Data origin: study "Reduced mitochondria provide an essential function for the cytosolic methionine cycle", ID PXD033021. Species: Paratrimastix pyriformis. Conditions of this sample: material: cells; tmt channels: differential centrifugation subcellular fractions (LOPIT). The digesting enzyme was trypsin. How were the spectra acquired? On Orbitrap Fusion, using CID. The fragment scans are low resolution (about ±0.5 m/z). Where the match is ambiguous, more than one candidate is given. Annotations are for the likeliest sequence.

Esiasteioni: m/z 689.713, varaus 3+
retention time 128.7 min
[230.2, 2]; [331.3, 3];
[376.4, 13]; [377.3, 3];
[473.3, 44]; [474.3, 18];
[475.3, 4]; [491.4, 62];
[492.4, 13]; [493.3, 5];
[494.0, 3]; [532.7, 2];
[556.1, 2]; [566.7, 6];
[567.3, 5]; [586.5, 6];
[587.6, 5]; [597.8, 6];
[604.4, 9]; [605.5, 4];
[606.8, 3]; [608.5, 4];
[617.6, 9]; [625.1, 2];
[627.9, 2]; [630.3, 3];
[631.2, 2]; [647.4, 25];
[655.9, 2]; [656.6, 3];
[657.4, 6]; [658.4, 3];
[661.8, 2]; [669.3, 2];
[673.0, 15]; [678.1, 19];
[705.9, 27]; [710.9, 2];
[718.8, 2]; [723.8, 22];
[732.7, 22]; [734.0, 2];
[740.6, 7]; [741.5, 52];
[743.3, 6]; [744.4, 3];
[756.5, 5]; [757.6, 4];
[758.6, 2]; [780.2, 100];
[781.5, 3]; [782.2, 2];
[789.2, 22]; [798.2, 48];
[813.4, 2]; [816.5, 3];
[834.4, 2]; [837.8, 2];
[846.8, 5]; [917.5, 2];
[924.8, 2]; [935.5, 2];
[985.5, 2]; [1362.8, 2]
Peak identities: 780.2 (b12-H2O++) | 491.4 (y2) | 473.3 (y2-H2O) | 723.8 (b11-H2O++) | 789.2 (b12++) | 732.7 (b11++) | 474.3 (y2-H2O M+1) | 673.0 (b10-H2O++) | 376.4 (y1) | 492.4 (y2 M+1) | 617.6 (b9++) | 604.4 (y3) | 586.5 (y3-H2O) | 743.3 (b5) | 605.5 (y3 M+1) | 608.5 (b9-H2O++) | 744.4 (b5 M+1) | 377.3 (y1 M+1) | 331.3 (b1) | 630.3 (b4) | 816.5 (y5-H2O) | 935.5 (y6) | 985.5 (b7) | 1362.8 (b10) | 631.2 (b4 M+1)
Candidates: {"(+229.16)-TPAMINQFTQ(+0.98)TLDK(+229.16)": "98%"}
PTMs: a TMT 6/10/11-plex tag on the N-terminus, deamidation on Q10 and a TMT 6/10/11-plex tag on K14
Explained intensity: 58%
Protein: 60S ribosomal protein L7a (PAPYR_7921, Q3SAE0)
Precursor neutral mass: 2066.117 Da
Residues the ladder does not order: P2-M4, N6-Q7